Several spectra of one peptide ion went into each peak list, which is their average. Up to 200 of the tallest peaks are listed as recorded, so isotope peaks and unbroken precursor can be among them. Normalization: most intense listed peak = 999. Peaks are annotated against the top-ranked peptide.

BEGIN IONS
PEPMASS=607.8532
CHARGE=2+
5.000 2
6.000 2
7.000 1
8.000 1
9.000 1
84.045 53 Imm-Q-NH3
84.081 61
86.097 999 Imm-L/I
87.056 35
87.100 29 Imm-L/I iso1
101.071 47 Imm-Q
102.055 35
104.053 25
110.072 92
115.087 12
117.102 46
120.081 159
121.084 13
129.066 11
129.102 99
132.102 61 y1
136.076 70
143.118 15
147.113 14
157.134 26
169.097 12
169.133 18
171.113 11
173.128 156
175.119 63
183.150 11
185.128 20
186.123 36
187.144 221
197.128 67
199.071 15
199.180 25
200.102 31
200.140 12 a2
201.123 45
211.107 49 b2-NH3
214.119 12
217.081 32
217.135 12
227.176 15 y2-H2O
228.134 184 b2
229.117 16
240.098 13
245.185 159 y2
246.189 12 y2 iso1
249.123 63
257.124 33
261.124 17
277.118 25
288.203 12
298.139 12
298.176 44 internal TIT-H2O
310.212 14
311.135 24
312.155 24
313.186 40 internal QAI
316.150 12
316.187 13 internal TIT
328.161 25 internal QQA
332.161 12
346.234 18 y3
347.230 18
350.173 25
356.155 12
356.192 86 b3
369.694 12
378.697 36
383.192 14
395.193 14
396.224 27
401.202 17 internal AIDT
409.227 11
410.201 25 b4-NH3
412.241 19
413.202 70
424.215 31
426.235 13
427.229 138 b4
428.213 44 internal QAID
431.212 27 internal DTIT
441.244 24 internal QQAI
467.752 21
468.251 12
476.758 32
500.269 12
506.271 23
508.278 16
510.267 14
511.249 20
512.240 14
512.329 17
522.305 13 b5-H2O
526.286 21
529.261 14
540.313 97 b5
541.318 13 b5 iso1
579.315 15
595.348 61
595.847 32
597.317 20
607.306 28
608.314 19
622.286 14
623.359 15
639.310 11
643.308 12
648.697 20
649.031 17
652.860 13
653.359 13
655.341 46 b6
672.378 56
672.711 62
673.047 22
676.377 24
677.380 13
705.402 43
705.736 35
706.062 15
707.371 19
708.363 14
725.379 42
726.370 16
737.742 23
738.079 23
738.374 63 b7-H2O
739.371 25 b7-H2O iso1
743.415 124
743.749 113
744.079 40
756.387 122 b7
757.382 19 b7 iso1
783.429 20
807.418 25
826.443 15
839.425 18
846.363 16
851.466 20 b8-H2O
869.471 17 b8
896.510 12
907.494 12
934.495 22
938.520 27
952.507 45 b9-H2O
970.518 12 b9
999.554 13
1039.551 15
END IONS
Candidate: VQQAIDTITLL
Estimated probability: 0.99
PTMs: none
Elemental formula: C54H95N13O18
Explained intensity: 43%
Bond coverage: 9 of 10
From protein: Cell division protein ZapB (zapB, P0AF36)
Species: Escherichia coli

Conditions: Organism(s): Escherichia coli. MS/MS fragmentation: HCD.